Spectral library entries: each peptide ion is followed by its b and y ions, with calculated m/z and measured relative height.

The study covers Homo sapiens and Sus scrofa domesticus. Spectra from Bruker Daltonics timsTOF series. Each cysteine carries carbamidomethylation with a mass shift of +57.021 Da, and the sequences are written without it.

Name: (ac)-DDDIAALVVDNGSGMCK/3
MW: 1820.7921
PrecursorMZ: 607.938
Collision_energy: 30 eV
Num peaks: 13
388.099 72 b3
484.202 81 y9^2
501.183 88 b4
572.220 81 b5
582.237 50 y5
590.278 100 y11^2
639.259 82 y6
643.257 58 b6
753.302 78 y7
868.329 51 y8
967.397 62 y9
1066.466 58 y10
1179.550 46 y11

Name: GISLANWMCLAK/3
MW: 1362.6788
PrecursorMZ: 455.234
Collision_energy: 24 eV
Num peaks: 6
404.696 81 y6^2
491.265 100 y4
622.305 61 y5
808.384 41 y6
922.427 31 y7
993.464 60 y8

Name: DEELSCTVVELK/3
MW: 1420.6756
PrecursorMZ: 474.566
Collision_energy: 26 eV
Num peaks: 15
245.077 23 b2
260.197 23 y2
344.716 23 y6^2
374.119 45 b3
389.239 27 y3
424.731 17 y7^2
487.203 45 b4
488.308 100 y4
574.235 45 b5
587.376 70 y5
688.424 44 y6
734.266 6 b6
848.455 13 y7
935.487 14 y8
1048.571 10 y9

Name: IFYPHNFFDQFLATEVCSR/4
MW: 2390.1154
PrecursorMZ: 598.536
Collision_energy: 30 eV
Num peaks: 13
261.160 65 b2
422.182 72 y3
460.227 80 b7^2
521.250 40 y4
521.276 34 b4
650.293 52 y5
655.304 100 b10^2
728.838 30 b11^2
751.340 49 y6
822.377 46 y7
919.446 18 b7
935.461 18 y8
1181.542 16 b9

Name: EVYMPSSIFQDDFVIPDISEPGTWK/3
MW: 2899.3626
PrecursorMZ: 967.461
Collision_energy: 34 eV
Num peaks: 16
392.182 64 b3
523.222 41 b4
565.280 100 y10^2
588.314 46 y5
620.275 43 b5
621.822 59 y11^2
717.357 43 y6
804.389 42 y7
907.423 18 b8
997.481 17 y17^2
1032.500 31 y9
1054.491 23 b9
1129.552 26 y10
1182.550 35 b10
1242.636 22 y11
1341.705 15 y12

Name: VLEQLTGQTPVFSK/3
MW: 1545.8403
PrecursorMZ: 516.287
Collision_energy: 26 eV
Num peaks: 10
289.171 63 y5^2
339.695 71 y6^2
381.213 69 y3
470.261 100 b4
480.282 60 y4
577.334 68 y5
583.345 88 b5
678.382 57 y6
964.510 50 y9
1166.642 10 b11

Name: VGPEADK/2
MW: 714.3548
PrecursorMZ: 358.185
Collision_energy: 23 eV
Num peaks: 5
262.140 20 y2
333.177 28 y3
462.219 21 y4
559.272 43 y5
616.294 100 y6

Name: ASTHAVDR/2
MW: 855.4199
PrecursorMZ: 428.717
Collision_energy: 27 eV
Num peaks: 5
389.214 56 y3
460.251 59 y4
468.220 100 b5
597.310 36 y5
698.358 77 y6

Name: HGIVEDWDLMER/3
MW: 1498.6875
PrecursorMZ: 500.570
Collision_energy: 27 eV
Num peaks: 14
304.162 52 y2
308.172 100 b3
407.240 33 b4
435.202 43 y3
476.712 44 b8^2
536.283 71 b5
548.286 80 y4
651.310 75 b6
663.295 30 b11^2
663.313 61 y5
837.389 27 b7
849.392 31 y6
952.416 25 b8
964.419 37 y7

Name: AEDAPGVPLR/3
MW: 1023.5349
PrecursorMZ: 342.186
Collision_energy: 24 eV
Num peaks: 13
193.132 31 y3^2
271.176 15 y5^2
288.203 41 y2
316.114 56 b3
319.703 33 y6^2
385.256 100 y3
387.151 19 b4
484.324 11 y4
541.225 17 b6
541.346 17 y5
638.398 21 y6
709.436 15 y7
824.462 9 y8

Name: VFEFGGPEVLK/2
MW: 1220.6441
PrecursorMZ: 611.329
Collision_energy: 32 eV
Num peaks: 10
247.144 77 b2
359.265 50 y3
376.187 62 b3
488.308 67 y4
585.361 100 y5
642.382 66 y6
699.404 49 y7
846.472 65 y8
975.515 61 y9
1122.583 20 y10

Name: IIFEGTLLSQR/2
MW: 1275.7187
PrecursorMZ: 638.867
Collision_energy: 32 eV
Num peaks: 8
374.244 73 b3
503.286 87 b4
503.294 96 y4
616.378 78 y5
661.356 66 b6
717.425 54 y6
774.440 100 b7
903.489 84 y8